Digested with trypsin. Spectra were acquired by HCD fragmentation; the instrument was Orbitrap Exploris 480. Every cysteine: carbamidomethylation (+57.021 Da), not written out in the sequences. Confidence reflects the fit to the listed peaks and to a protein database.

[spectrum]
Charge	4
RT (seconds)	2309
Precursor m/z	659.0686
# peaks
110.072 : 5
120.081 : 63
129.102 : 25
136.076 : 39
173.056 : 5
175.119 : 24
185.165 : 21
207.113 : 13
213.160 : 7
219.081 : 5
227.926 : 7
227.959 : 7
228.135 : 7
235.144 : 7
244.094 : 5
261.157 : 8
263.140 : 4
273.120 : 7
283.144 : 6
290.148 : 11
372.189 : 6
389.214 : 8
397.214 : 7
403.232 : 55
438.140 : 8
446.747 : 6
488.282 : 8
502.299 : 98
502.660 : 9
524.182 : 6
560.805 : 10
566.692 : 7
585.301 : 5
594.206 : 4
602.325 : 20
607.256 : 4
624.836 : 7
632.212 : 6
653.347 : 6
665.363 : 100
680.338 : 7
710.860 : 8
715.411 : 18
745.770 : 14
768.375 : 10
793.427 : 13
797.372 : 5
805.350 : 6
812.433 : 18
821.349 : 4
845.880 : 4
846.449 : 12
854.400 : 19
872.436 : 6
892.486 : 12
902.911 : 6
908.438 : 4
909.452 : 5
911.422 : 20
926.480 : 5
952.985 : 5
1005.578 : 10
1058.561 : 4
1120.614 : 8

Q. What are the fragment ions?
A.
y1 +R	175.119
y2 +D	290.148
y3 +I	403.232
y4 +V	502.299
y5 +Y	665.363
y6 +F	812.433
y7 +N	926.480
b2 +LV	213.160
b7	793.427
b7²⁺	397.214
b8 +V	892.486
b8²⁺	446.747
b9 +I	1005.578
b10 +D	1120.614
b10²⁺	560.805
b11²⁺ +Q	624.836
b12²⁺ +G	653.347
b13²⁺ +D	710.860
b14²⁺ +D	768.375
b16²⁺ +GD	854.400
b17²⁺ +N	911.422
y2-NH3	273.120
y7-NH3	909.452
b16-NH3²⁺	845.880
b17-NH3²⁺	902.911
a2	185.165
int. GD	173.056
int. YV-CO	235.144
int. DQ	244.094
int. YV	263.140
immonium H	110.072
immonium F	120.081
immonium Y	136.076

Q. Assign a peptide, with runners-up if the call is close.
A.
- LVKEGEHVIDQGDDGDNFYVIDR | 99%